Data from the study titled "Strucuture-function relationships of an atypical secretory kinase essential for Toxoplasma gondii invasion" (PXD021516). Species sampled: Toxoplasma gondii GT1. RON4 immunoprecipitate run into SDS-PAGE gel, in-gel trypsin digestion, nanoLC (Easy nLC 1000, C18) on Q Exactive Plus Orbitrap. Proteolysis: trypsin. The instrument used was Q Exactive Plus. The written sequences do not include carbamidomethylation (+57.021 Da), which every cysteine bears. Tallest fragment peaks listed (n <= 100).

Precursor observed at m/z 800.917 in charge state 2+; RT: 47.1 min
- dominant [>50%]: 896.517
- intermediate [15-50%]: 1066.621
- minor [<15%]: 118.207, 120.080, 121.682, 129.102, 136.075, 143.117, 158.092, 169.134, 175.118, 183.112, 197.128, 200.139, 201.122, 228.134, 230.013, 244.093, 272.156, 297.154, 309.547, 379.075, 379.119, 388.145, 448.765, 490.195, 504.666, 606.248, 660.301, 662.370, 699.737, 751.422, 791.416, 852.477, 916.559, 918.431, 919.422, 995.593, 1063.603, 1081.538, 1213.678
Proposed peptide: GSNEFAVPPVSVLER
Match probability: 0.90
PTMs: none | Monoisotopic mass: 1599.8257 Da | Matched intensity: 59% | Backbone bonds with an ion: 5 of 14 | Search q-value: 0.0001 | Protein: Uncharacterized protein (TGGT1_217680, S7V1J5) | Residues: 1519-1533 | Taxon: Toxoplasma gondii | Observed mass: 1599.819 Da | Residues whose order the peaks leave open: G1-E4, P8-E14
Fragment matches:
y8 896.517
y10 1066.621
imm F 120.080
y9 995.593
VP internal 197.128
y8²⁺ 448.765
y11 1213.678
y1 175.118
NE internal 244.093
b4 388.145
VP-CO internal 169.134
y1-NH3 158.092
b6 606.248